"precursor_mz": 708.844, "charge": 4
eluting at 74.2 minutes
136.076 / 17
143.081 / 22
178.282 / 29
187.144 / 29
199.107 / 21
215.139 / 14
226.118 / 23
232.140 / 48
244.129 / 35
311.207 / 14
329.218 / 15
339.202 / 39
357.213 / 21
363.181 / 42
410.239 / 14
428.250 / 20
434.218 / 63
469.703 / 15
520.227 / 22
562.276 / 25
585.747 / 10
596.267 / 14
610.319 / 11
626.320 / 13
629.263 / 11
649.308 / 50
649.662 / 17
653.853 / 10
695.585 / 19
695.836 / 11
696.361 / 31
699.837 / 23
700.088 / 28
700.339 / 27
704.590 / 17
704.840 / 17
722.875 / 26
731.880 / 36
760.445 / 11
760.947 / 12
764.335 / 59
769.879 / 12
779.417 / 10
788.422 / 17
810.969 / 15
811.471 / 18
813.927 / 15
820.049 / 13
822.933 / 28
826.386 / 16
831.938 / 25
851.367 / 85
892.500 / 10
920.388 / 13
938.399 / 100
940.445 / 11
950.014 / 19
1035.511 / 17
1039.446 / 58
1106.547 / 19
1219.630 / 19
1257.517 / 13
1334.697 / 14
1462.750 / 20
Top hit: AATIAAEDILHDIGAISMTSSDSQAMGR
Estimated confidence: 0.99
Runners-up: none in contention
Calculated monoisotopic mass: 2831.3430 Da
Matched intensity: 71%
Bond coverage: 18 of 27
Protein: Urease subunit alpha (ureC, P77837)
Measured neutral mass: 2831.347 Da
Explained peaks:
136.076 / 17 (?)
143.081 / 22 (b2)
178.282 / 29 (?)
187.144 / 29 (int(TI-CO))
199.107 / 21 (?)
215.139 / 14 (int(TI))
226.118 / 23 (b3-H2O)
232.140 / 48 (y2)
244.129 / 35 (b3)
311.207 / 14 (?)
329.218 / 15 (a4)
339.202 / 39 (b4-H2O)
357.213 / 21 (b4)
363.181 / 42 (y3)
410.239 / 14 (b5-H2O)
428.250 / 20 (b5)
434.218 / 63 (y4)
469.703 / 15 (y9^2+)
520.227 / 22 (y10^2+)
562.276 / 25 (y5)
585.747 / 10 (y11^2+)
596.267 / 14 (?)
610.319 / 11 (b7-H2O)
626.320 / 13 (?)
629.263 / 11 (y12^2+)
649.308 / 50 (y6)
649.662 / 17 (?)
653.853 / 10 (?)
695.585 / 19 (?)
695.836 / 11 (?)
696.361 / 31 (b14^2+)
699.837 / 23 (?)
700.088 / 28 (?)
700.339 / 27 (?)
704.590 / 17 (precursor-NH3^4+)
704.840 / 17 (precursor-NH3^4+ M+1)
722.875 / 26 (b15-H2O^2+)
731.880 / 36 (b15^2+)
760.445 / 11 (?)
760.947 / 12 (?)
764.335 / 59 (y7)
769.879 / 12 (?)
779.417 / 10 (b16-H2O^2+)
788.422 / 17 (b16^2+)
810.969 / 15 (?)
811.471 / 18 (?)
813.927 / 15 (?)
820.049 / 13 (?)
822.933 / 28 (b17-H2O^2+)
826.386 / 16 (?)
831.938 / 25 (b17^2+)
851.367 / 85 (y8)
892.500 / 10 (?)
920.388 / 13 (y9-H2O)
938.399 / 100 (y9)
940.445 / 11 (?)
950.014 / 19 (?)
1035.511 / 17 (?)
1039.446 / 58 (y10)
1106.547 / 19 (?)
1219.630 / 19 (?)
1257.517 / 13 (y12)
1334.697 / 14 (b13)
1462.750 / 20 (b15)

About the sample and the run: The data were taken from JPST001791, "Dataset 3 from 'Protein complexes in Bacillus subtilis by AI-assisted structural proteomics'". Biological source: Bacillus subtilis subsp. subtilis str. 168. Conditions of this sample: strain: 168; material: cells, soluble proteome; treatment: in-cell crosslinking with DSSO; extract: crosslinked peptides enriched by cation exchange and size exclusion chromatography. Proteins were cut into peptides with trypsin. Instrument = Orbitrap Fusion Lumos.